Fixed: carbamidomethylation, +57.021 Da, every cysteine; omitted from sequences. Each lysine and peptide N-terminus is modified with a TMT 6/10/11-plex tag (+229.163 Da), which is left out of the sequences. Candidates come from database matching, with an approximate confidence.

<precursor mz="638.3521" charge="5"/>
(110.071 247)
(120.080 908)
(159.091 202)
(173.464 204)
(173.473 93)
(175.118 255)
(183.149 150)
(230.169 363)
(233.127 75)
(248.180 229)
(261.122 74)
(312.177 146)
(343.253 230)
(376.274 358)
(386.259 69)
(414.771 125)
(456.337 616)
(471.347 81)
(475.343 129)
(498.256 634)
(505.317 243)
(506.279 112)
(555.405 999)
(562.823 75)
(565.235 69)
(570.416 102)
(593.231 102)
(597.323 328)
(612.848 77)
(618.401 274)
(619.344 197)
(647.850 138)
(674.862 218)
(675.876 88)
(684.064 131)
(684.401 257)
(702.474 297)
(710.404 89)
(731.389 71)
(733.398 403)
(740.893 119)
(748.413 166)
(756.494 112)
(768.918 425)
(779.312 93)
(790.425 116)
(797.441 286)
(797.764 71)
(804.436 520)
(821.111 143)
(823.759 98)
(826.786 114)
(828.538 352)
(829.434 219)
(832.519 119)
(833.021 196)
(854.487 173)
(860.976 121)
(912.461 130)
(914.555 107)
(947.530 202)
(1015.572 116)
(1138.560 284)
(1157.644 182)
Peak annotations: 175.118 (y1) | 312.177 (y2) | 498.256 (y3) | 597.323 (y4) | 710.404 (y5) | 797.441 (y6) | 912.461 (y7) | 1138.560 (y9) | 748.413 (y10²⁺) | 854.487 (y12²⁺) | 947.530 (y13²⁺) | 829.434 (y18³⁺) | 343.253 (b1) | 456.337 (b2) | 555.405 (b3) | 702.474 (b4) | 914.555 (b6) | 1157.644 (b8) | 647.850 (b9²⁺) | 740.893 (b10²⁺) | 790.425 (b11²⁺) | 684.064 (b13³⁺) | 797.764 (b16³⁺) | 826.786 (b17³⁺) | 471.347 (int(LK)) | 570.416 (int(VLK)) | 593.231 (int(PDENH)) | 756.494 (int(WVLK)) | 779.312 (int(PDENHW)) | 110.071 (imm. H) | 120.080 (imm. F) | 159.091 (imm. W) | 230.169 (cleaved tag) | 684.401 (b13³⁺ M+1)
Proposed peptide: LLVFPDENHWVLKPEN[+0.9840]SLVWHR
Chance of being right: 99%
Other candidates: none found
Modified residues: deamidation on N16 | Molecular formula: C145[13C]8H229N35[15N]2O37 | Theoretical neutral mass: 3186.7384 Da | Explained intensity: 61% | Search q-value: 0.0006 | Organism: Chaetomium thermophilum | Measured neutral mass: 3186.724 Da

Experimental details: The origin of the sample is Thermochaetoides thermophila. Sample conditions: strain: CGMCC 3.17990; material: mycelium; medium: CCM medium; time: 3 days growth; temperature: 30, 50 and 55 °C mixed in one TMT set; fraction: 13. The proteins were cleaved with trypsin. Acquired on Q Exactive Plus with HCD.